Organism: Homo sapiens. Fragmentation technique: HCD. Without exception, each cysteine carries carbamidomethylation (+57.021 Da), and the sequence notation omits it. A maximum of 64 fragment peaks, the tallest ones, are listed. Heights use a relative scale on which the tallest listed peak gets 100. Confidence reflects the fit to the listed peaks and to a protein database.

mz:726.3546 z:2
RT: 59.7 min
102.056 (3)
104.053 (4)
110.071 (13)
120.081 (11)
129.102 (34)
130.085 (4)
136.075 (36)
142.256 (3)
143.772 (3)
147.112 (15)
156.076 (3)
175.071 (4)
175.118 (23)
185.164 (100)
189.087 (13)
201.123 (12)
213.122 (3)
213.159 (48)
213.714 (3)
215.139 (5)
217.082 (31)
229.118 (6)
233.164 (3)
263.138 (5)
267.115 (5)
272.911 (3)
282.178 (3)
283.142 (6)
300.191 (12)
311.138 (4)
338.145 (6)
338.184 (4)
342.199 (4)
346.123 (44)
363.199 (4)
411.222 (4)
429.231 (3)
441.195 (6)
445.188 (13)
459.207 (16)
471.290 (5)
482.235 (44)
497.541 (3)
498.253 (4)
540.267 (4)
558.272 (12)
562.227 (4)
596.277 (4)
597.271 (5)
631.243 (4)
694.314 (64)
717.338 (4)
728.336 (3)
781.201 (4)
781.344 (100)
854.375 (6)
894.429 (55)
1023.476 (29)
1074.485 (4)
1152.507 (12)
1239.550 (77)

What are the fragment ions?
175.118 -> y1 +R; 338.184 -> y2 +Y; 482.235 -> y4 +GS; 597.271 -> y5 +D; 694.314 -> y6 +P; 781.344 -> y7 +S; 894.429 -> y8 +I; 1023.476 -> y9 +E; 1152.507 -> y10 +E; 1239.550 -> y11 +S; 213.159 -> b2 +VI; 300.191 -> b3 +S; 429.231 -> b4 +E; 558.272 -> b5 +E; 282.178 -> b3-H2O; 411.222 -> b4-H2O; 540.267 -> b5-H2O; 185.164 -> a2; 717.338 -> precursor-H2O^2+; 189.087 -> SE-CO internal; 201.123 -> IS internal; 217.082 -> SE internal; 346.123 -> SEE internal; 459.207 -> ISEE internal; 102.056 -> immonium E; 136.075 -> immonium Y

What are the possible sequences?
VISEEISPDGSYR
P(correct): 0.99

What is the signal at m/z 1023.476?
The ion y9 gives the peak at m/z 1023.476; it corresponds to the last 9 residues (EISPDGSYR), charge 1+.

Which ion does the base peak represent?
What appears at m/z 781.344 is y7, namely the last 7 residues (SPDGSYR), charge 1+.

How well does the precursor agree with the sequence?
A theoretical m/z of 726.3543 puts the error at +0.5 ppm.